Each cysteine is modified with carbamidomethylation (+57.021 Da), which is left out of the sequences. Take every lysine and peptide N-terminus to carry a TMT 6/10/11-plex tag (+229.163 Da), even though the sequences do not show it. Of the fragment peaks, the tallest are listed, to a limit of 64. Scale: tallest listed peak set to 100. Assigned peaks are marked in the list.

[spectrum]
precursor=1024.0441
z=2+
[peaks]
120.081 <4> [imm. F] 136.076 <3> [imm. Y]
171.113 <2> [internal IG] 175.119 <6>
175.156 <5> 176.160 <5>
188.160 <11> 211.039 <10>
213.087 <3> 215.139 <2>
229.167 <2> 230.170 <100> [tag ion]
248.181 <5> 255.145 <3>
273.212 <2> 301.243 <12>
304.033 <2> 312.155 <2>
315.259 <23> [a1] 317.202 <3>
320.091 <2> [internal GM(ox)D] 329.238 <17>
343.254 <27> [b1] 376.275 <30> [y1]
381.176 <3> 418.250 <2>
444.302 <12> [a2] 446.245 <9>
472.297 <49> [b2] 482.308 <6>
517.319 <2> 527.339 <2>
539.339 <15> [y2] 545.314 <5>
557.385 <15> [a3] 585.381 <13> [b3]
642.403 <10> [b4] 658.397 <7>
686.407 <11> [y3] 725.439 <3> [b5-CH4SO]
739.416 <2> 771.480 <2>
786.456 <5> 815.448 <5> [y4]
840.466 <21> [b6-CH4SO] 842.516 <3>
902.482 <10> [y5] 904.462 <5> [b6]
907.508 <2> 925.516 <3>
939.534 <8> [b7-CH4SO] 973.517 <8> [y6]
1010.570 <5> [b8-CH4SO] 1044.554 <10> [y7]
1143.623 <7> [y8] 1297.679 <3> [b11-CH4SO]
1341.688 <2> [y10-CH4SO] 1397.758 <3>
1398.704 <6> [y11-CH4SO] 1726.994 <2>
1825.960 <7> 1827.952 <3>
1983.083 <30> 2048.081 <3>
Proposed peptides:
1) IEIGM(ox)DVAASEFYK 99%
Molecular formula: C87[13C]8H149N17[15N]2O28S
Theoretical neutral mass: 2046.0749 Da
Mass error: -0.6 ppm
Explained intensity: 68%
Stretches of unproven order: M5-D6

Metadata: Conditions of this sample: organism: Eulimnogammarus verrucosus; material: whole body; mixed conditions: heat shock (24.6 °C, 24 h), control 6 °C before and after exposition, pooled reference. Protease used: trypsin. Run on Q Exactive. Fragments with a clear isotope pattern were recalculated as singly charged ions.